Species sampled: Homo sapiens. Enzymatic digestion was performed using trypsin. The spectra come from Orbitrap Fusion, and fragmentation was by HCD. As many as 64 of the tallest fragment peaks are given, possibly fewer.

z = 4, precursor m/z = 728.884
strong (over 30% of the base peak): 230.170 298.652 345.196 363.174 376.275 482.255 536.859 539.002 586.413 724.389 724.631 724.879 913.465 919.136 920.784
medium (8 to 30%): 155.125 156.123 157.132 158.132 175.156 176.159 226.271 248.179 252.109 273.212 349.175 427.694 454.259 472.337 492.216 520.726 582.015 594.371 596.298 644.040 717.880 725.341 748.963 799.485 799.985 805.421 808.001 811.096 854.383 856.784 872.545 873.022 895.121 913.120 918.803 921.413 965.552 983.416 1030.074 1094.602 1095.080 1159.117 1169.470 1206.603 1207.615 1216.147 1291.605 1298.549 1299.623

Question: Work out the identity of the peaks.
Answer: 230.170 [intact tag]; 252.109 [int. HN]; 298.652 [b3++]; 345.196 [b1]; 363.174 [b4++]; 376.275 [y1]; 427.694 [b5++]; 454.259 [a2]; 472.337 [y4++]; 482.255 [b2]; 492.216 [b6++]; 520.726 [b7++]; 536.859 [y5++]; 539.002 [y10+++]; 582.015 [y11+++]; 586.413 [y3]; 594.371 [y6++]; 596.298 [b3]; 644.040 [y13+++]; 724.389 [parent-H2O++++]; 724.631 [parent-NH3++++]; 724.879 [parent-NH3++++ isotope]; 725.341 [b4]; 748.963 [y9-NH3++]; 799.485 [y10-NH3++]; 799.985 [y10-NH3++ isotope]; 808.001 [y10++]; 811.096 [y17+++]; 854.383 [b5]; 856.784 [y18+++]; 965.552 [y13++]; 983.416 [b6]; 1030.074 [y14++]; 1094.602 [y15++]; 1159.117 [y16++]; 1207.615 [y17-NH3++]; 1216.147 [y17++]

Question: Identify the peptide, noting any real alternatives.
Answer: (tmt)-DHNEEEGEETGLRDEK(tmt)PIK(tmt)
Match probability: 0.99
Other possibilities: none

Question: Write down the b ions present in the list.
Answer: b1, b2, b3, b4, b5, b6 and b7.

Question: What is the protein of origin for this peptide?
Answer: Leucine-rich repeat flightless-interacting protein 1 (LRRFIP1, Q32MZ4), residues 497 to 515.